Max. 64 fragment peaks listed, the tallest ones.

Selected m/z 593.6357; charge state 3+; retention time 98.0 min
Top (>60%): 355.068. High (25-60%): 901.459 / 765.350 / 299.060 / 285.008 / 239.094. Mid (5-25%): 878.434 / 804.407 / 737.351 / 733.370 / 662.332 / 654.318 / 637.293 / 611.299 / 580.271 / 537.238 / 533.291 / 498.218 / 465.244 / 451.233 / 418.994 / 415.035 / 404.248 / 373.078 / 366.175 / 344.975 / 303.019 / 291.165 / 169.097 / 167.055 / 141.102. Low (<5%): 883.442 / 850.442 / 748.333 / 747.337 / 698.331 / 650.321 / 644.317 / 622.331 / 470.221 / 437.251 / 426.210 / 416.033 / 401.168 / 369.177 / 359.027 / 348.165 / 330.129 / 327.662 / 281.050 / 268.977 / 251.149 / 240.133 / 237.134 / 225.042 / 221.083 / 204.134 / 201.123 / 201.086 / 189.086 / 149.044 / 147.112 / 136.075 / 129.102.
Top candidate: DIHVN[+0.9840]GQLPAAEEISGK
How sure: near certain, 99%
Mods: deamidation on N5
Elemental formula: C76H123N21O28
Monoisotopic mass: 1777.8846 Da
Precursor error: +0.4 ppm
Explained intensity: 52%
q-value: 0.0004
Residues the ladder does not order: D1-H3
Annotation:
y1-H2O: 129.10
int PA-CO: 141.10
y1: 147.11
int PA: 169.10
int AE: 201.09
a2: 201.12
y2: 204.13
int HV: 237.13
int PAA: 240.13
int IH: 251.15
y3: 291.17
int AEE: 330.13
b3-H2O: 348.17
b3: 366.18
int PAAE: 369.18
int AAEE: 401.17
y4: 404.25
a4: 437.25
y9++: 451.23
b4: 465.24
int PAAEE: 498.22
y5: 533.29
b5: 580.27
int PAAEEI: 611.30
b6: 637.29
y6-H2O: 644.32
y6: 662.33
y7: 733.37
a7: 737.35
b7-H2O: 747.34
b7: 765.35
y8: 804.41
a8: 850.44
b8: 878.43
y9-H2O: 883.44
y9: 901.46

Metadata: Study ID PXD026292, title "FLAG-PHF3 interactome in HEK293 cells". The sample was prepared from Homo sapiens. Sample conditions: strain: HEK293T; material: cells (anti-FLAG immunoprecipitate); treatment: empty vector control; time: 48 h after transfection; extract: glycine eluate, trypsin digest. The proteins had been digested by trypsin. Instrument: Q Exactive, HCD.